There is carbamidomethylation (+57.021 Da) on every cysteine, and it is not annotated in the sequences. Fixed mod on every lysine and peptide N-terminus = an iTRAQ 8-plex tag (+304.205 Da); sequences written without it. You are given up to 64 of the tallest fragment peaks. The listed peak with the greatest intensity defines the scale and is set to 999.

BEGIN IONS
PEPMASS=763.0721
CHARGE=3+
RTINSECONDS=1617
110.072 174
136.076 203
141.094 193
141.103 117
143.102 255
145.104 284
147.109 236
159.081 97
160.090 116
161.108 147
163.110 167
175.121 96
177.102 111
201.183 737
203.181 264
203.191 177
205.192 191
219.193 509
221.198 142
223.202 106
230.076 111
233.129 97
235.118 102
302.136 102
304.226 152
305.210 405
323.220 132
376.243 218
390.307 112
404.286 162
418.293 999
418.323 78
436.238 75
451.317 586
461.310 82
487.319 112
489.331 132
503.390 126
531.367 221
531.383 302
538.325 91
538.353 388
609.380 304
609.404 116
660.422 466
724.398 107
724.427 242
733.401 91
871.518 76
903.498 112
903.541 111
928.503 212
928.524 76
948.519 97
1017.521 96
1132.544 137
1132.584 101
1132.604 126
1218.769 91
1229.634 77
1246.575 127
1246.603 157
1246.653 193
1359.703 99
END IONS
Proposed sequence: LLEQDNDNLGFDASK
ID confidence: 99%
Mods: only the fixed ones
Calculated monoisotopic mass: 2286.1953 Da
Bonds covered: 12 of 14
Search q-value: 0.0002
Species: Arachis hypogaea
Neutral mass: 2286.194 Da
Order not fixed by the main ion series: Q4-D5, N6-D7
Assignments: y1 +K 451.317 | y2 +S 538.353 | y3 +A 609.380 | y4 +D 724.427 | y5++ +F 436.238 | y6 +G 928.503 | b1 +L 418.293 | b2 +L 531.383 | b3 +E 660.422 | b5 +QD 903.498 | b7 +ND 1132.584 | b8 +N 1246.603 | b9 +L 1359.703 | a1 390.307 | a2 503.390 | tag ion 305.210

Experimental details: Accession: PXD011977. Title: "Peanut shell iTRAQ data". Species of origin: Arachis hypogaea. The sample: run type: fraction series; material: shell; extract: high-pH reversed-phase peptide fraction; itraq channels: mixed treatment conditions. The peptides result from digestion with trypsin. Instrument of acquisition: TripleTOF 5600.